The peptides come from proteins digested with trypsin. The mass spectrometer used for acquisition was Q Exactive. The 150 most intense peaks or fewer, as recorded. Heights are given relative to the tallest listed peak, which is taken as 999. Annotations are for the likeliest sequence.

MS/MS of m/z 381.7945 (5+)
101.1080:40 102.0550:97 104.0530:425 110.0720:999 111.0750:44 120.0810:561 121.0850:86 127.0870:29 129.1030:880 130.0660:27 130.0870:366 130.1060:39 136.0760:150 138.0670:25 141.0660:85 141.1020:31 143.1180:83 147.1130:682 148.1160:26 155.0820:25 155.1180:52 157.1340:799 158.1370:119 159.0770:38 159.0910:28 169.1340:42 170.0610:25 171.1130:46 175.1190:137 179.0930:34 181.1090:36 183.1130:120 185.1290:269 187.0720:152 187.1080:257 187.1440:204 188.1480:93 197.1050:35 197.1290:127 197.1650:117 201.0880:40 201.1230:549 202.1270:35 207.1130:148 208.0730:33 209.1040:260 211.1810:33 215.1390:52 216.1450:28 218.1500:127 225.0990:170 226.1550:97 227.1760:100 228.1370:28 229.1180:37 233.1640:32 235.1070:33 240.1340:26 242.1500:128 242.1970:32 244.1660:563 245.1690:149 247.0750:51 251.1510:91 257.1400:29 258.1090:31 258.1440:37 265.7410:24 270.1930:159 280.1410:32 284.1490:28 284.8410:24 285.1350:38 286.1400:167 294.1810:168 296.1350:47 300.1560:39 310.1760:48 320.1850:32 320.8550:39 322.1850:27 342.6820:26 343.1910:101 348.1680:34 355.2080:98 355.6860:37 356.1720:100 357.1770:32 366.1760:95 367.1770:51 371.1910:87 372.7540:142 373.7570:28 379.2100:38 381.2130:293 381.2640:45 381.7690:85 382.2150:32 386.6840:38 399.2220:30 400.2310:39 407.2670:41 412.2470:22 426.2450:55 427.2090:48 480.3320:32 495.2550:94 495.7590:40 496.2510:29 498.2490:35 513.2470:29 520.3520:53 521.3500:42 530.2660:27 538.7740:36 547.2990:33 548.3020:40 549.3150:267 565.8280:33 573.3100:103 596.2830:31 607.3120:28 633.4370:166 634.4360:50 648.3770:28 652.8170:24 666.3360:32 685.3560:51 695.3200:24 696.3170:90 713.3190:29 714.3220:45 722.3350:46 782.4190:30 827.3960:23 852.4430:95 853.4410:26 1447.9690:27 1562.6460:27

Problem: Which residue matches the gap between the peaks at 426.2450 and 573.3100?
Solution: The gap equals 147.0650 and corresponds to phenylalanine (F), which has a residue mass of 147.0684.

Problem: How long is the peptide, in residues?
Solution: 18 residues long.

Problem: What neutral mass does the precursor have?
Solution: Taking the proton mass 1.00728 off the m/z and then multiplying by 5 gives 1903.936 Da.

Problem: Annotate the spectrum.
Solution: 147.1130 = y1+; 218.1500 = y2+; 355.2080 = y3+; 426.2450 = y4+; 573.3100 = y5+; 355.6860 = y6++; 852.4430 = y8+; 495.2550 = y9++; 538.7740 = y10++; 652.8170 = y12++; 185.1290 = b2+; 242.1500 = b3+; 371.1910 = b4+; 129.1030 = y1-H2O+; 130.0870 = y1-NH3+; 201.1230 = y2-NH3+; 530.2660 = y10-NH3++; 157.1340 = a2+; 143.1180 = internal-LG-CO; 159.0770 = internal-GE-CO; 171.1130 = internal-LG; 181.1090 = internal-HA-CO; 187.0720 = internal-GE; 197.1050 = internal-SH-CO; 209.1040 = internal-HA; 225.0990 = internal-SH; 229.1180 = internal-EV; 247.0750 = internal-MD; 257.1400 = internal-HF-CO; 280.1410 = internal-HAA; 285.1350 = internal-HF; 286.1400 = internal-GEV; 296.1350 = internal-SHA; 300.1560 = internal-LGE; 356.1720 = internal-AHF; 399.2220 = internal-LGEV; 427.2090 = internal-AAHF; 101.1080 = immonium K; 102.0550 = immonium E; 104.0530 = immonium M; 110.0720 = immonium H; 120.0810 = immonium F; 111.0750 = immonium H isotope; 121.0850 = immonium F isotope; 130.1060 = y1-H2O+ isotope; 148.1160 = y1+ isotope; 158.1370 = a2+ isotope; 202.1270 = y2-NH3+ isotope; 357.1770 = internal-AHF isotope; 495.7590 = y9++ isotope; 853.4410 = y8+ isotope

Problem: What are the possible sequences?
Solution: ALGEVMDLSHAAHFAHAK
Probability correct: 99%
Alternatives: none close

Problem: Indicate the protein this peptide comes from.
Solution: L-lactate dehydrogenase (tca-17, Q7SES6), residues 52 to 69.

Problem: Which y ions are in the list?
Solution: y1, y2, y3, y4, y5, y6, y8, y9, y10 and y12.

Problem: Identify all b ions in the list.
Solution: b2, b3 and b4.